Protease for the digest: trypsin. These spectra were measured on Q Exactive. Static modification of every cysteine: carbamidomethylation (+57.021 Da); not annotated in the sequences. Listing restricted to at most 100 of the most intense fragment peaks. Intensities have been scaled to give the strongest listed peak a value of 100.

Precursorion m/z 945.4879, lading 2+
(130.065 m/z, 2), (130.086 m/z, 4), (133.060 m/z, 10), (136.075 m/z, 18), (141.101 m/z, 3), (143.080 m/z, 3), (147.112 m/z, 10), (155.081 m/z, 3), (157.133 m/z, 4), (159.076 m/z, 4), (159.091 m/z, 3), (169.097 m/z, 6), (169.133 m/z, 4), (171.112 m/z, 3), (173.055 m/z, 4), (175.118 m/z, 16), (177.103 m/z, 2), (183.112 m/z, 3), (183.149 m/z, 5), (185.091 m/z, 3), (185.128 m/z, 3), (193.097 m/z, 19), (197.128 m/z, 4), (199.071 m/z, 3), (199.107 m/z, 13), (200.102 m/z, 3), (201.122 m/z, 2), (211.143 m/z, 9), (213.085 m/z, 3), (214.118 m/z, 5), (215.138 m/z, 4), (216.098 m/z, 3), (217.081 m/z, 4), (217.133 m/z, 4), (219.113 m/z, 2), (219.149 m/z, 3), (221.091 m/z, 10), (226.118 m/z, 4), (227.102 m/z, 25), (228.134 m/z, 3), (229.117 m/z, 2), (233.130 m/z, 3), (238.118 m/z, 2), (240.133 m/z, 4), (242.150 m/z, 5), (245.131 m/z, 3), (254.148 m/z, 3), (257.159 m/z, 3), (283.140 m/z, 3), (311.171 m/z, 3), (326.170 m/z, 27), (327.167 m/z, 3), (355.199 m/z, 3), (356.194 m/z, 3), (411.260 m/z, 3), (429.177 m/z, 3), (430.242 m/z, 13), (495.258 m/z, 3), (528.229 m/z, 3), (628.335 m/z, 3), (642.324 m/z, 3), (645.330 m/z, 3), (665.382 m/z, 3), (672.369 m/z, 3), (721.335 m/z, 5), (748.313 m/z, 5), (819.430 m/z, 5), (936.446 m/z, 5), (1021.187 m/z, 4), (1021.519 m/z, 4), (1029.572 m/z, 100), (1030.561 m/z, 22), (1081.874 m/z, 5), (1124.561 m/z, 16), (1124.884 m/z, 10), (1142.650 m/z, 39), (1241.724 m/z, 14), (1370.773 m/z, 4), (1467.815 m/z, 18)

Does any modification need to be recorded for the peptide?
No reportable modification.

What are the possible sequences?
GYSDPEVLPLFLEGPTR (high, 99%)

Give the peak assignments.
- 1029.572: y9
- 1142.650: y10
- 326.170: internal PEV
- 227.102: internal PE
- 193.097: a2
- 136.075: imm. Y
- 1467.815: y13
- 175.118: y1
- 1241.724: y11
- 199.107: internal PT
- 430.242: y4
- 221.091: b2
- 211.143: internal LP
- 748.313: b7
- 183.149: internal LP-CO
- 819.430: y7
- 1370.773: y12
- 672.369: y6
- 213.085: internal DP
- 171.112: internal PT-CO
- 155.081: internal GP
- 356.194: y3-NH3
- 185.091: internal DP-CO
- 201.122: internal EV-CO
- 229.117: internal EV